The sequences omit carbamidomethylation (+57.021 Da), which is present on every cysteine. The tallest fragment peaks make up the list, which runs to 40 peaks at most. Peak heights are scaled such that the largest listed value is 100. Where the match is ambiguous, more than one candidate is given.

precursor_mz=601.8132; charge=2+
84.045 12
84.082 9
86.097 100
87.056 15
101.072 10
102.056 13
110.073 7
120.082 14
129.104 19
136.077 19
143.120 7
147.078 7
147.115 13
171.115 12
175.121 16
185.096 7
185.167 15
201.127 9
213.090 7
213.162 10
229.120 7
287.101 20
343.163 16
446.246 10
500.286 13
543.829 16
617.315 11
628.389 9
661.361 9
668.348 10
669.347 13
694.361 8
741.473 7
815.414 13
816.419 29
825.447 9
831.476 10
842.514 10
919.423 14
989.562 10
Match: IGLGNMGNPMAK (prob. 0.90)
PTMs: none; Matched intensity: 39%; Cleavages seen: 5 of 11; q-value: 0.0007; Source protein: 3-hydroxyisobutyrate dehydrogenase, mitochondrial (HIBADH, P31937); Protein's organism: Homo sapiens; Observed mass: 1201.612 Da
Peaks accounted for:
- K-NH3 immonium, 84.082
- L/I immonium, 86.097
- N immonium, 87.056
- y_1-H2O, 129.104
- a_2, 143.120
- y_1, 147.115
- b_2, 171.115
- y_2-NH3, 201.127
- y_4, 446.246
- y_6, 617.315
- y_9, 919.423

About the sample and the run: organism=Homo sapiens. The sample: strain: HK-2; material: cells. The peptides come from proteins digested with trypsin. MS/MS on Q Exactive, fragmentation by HCD.